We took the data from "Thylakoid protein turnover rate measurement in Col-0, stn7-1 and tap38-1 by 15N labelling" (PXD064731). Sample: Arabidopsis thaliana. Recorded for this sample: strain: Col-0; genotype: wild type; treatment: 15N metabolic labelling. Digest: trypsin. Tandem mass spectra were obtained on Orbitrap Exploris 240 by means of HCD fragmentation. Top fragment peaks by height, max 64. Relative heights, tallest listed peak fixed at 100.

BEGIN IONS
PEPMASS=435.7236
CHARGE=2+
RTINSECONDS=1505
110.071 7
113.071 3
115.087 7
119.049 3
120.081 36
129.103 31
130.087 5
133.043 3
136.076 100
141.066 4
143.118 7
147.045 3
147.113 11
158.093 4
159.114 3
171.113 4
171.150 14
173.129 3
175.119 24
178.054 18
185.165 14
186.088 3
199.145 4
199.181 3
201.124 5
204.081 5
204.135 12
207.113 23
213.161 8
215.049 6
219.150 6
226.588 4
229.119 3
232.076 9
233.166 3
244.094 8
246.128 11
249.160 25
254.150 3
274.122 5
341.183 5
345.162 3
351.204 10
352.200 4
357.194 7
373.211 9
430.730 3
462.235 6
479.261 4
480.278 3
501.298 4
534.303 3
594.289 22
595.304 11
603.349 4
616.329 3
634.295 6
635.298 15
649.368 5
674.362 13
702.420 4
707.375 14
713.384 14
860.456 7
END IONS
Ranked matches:
1. YLDQFGK (almost certain, 99%)
PTMs: none; Calculated mass: 869.4283 Da; Error: +5.0 ppm; Intensity explained: 44%; Bonds covered: 6 of 6; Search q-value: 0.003; Observed mass: 869.433 Da; Residues the ladder does not order: none
Interpreted peaks: 120.08 is F immonium; 129.10 is y1-H2O+; 130.09 is y1-NH3+; 136.08 is Y immonium; 147.11 is y1+; 204.14 is y2+; 249.16 is a2+; 351.20 is y3+; 462.24 is y4-NH3+; 479.26 is y4+; 594.29 is y5+; 707.38 is y6+
Probably mixed in: AC[Carbamidomethyl]IVFPDKPEK/3 at m/z 435.23, with 232.08 is b2+; 345.16 is b3+; 373.21 is y3+; 616.33 is y5+; 713.38 is y6+; 860.46 is y7+